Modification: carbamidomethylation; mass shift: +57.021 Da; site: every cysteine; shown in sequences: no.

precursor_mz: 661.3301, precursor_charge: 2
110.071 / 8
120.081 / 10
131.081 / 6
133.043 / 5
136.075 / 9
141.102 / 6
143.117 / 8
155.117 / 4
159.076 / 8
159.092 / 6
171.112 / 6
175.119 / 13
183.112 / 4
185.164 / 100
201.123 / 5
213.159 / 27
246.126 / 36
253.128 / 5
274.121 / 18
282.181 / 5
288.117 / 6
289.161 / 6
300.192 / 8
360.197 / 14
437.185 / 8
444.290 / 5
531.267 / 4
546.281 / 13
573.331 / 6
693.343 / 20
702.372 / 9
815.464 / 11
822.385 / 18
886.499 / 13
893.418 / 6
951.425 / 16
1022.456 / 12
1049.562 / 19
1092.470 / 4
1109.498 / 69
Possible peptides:
1) VISAEEFWANR, probability 99%
Formula: C60H88N16O18; Calculated monoisotopic mass: 1320.6463 Da; Cleavages seen: 9 of 10; From protein: General transcription factor IIH subunit 1 (GTF2H1, P32780); Location: 136-146; Residues whose order the peaks leave open: V1-I2
What each peak is: y1 (175.12); y2 (289.16); y3 (360.20); y4 (546.28); y5 (693.34); y6 (822.39); y7 (951.43); y8 (1022.46); y9 (1109.50); b2 (213.16); b3 (300.19); y9-NH3 (1092.47); b3-H2O (282.18); a2 (185.16); internal SA-CO (131.08); internal SA (159.08); internal IS-H2O (183.11); internal IS (201.12); internal SAE (288.12); imm(F) (120.08); imm(W) (159.09)

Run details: The sample originates from Homo sapiens. Note that fragmentation was by HCD.